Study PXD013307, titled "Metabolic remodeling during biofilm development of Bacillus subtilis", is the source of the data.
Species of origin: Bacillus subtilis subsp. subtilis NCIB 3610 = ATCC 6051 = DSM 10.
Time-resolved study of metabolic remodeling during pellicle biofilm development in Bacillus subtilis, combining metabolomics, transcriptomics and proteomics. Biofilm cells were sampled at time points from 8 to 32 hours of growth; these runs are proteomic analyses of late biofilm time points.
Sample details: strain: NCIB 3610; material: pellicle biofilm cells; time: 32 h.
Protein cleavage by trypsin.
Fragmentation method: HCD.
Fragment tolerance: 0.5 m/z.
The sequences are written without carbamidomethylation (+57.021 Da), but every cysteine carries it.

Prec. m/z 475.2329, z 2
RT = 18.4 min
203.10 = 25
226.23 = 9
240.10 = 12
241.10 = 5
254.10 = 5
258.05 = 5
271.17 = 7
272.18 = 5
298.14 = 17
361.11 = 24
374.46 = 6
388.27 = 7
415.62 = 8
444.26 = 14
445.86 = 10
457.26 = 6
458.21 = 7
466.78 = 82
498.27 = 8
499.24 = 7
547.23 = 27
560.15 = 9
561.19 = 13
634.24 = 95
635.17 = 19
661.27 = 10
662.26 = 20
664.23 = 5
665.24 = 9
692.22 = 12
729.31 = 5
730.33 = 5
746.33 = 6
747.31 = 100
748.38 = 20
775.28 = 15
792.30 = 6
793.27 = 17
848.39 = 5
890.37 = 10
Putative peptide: TTLSADADR
ID confidence: secure, 99%
Chemical formula: C37H64N12O17
Mass error: +0.0 ppm
Backbone bonds with an ion: 6 of 8
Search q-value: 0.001
From protein: Phosphoenolpyruvate carboxykinase (ATP) (pckA, P54418)
Protein positions: 240-248
Organism: Bacillus subtilis
Matched peaks:
203.10 = 25 b2
226.23 = 9 unassigned
240.10 = 12 unassigned
241.10 = 5 unassigned
254.10 = 5 unassigned
258.05 = 5 unassigned
271.17 = 7 unassigned
272.18 = 5 unassigned
298.14 = 17 b3-H2O
361.11 = 24 y3
374.46 = 6 unassigned
388.27 = 7 unassigned
415.62 = 8 y8-H2O^2+
444.26 = 14 unassigned
445.86 = 10 unassigned
457.26 = 6 unassigned
458.21 = 7 y4-H2O
466.78 = 82 unassigned
498.27 = 8 unassigned
499.24 = 7 unassigned
547.23 = 27 y5
560.15 = 9 unassigned
561.19 = 13 unassigned
634.24 = 95 y6
635.17 = 19 y6 isotope
661.27 = 10 unassigned
662.26 = 20 unassigned
664.23 = 5 unassigned
665.24 = 9 unassigned
692.22 = 12 unassigned
729.31 = 5 y7-H2O
730.33 = 5 unassigned
746.33 = 6 unassigned
747.31 = 100 y7
748.38 = 20 y7 isotope
775.28 = 15 b8
792.30 = 6 unassigned
793.27 = 17 unassigned
848.39 = 5 y8
890.37 = 10 unassigned